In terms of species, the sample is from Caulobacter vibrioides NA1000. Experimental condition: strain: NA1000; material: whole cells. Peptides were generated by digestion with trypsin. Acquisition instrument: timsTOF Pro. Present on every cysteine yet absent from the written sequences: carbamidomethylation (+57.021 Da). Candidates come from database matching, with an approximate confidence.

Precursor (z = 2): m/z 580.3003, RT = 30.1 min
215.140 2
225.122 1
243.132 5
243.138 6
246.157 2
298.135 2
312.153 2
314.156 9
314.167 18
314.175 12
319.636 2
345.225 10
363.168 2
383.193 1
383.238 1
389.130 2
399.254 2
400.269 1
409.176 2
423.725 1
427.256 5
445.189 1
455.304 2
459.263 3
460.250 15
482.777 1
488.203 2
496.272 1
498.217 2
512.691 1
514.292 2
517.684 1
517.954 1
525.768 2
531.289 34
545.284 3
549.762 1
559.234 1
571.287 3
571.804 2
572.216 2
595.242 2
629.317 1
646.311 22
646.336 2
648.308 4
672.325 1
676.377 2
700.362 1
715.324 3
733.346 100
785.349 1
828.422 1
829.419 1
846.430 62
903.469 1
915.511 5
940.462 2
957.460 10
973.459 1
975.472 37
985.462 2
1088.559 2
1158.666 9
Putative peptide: ALELSDADVAR (confident)
Modified residues: none | Molecular formula: C48H82N14O19 | Precursor error: -1.7 ppm | Bond coverage: 9 of 10 | From protein: GNAT-family holdfast biogenesis protein HfsK (hfsK, A0A0H3CE47) | Taxon: Caulobacter vibrioides | Precursor neutral mass: 1158.586 Da | Order not fixed by the main ion series: A10-R11
Fragment annotation:
215.140 2 internal LE-CO
225.122 1 internal LE-H2O
243.132 5 internal LE
243.138 6 ?
246.157 2 y(2)
298.135 2 ?
312.153 2 ?
314.156 9 ?
314.167 18 ?
314.175 12 b(3)
319.636 2 ?
345.225 10 y(3)
363.168 2 ?
383.193 1 ?
383.238 1 ?
389.130 2 internal SDAD
399.254 2 ?
400.269 1 ?
409.176 2 ?
423.725 1 y(8) 2+
427.256 5 b(4)
445.189 1 ?
455.304 2 ?
459.263 3 ?
460.250 15 y(4)
482.777 1 ?
488.203 2 ?
496.272 1 b(5)-H2O
498.217 2 ?
512.691 1 ?
514.292 2 b(5)
517.684 1 ?
517.954 1 ?
525.768 2 ?
531.289 34 y(5)
545.284 3 ?
549.762 1 ?
559.234 1 ?
571.287 3 p-H2O 2+
571.804 2 ?
572.216 2 ?
595.242 2 ?
629.317 1 b(6)
646.311 22 y(6)
646.336 2 ?
648.308 4 ?
672.325 1 ?
676.377 2 ?
700.362 1 b(7)
715.324 3 y(7)-H2O
733.346 100 y(7)
785.349 1 ?
828.422 1 y(8)-H2O
829.419 1 y(8)-NH3
846.430 62 y(8)
903.469 1 ?
915.511 5 ?
940.462 2 ?
957.460 10 y(9)-H2O
973.459 1 ?
975.472 37 y(9)
985.462 2 ?
1088.559 2 y(10)
1158.666 9 ?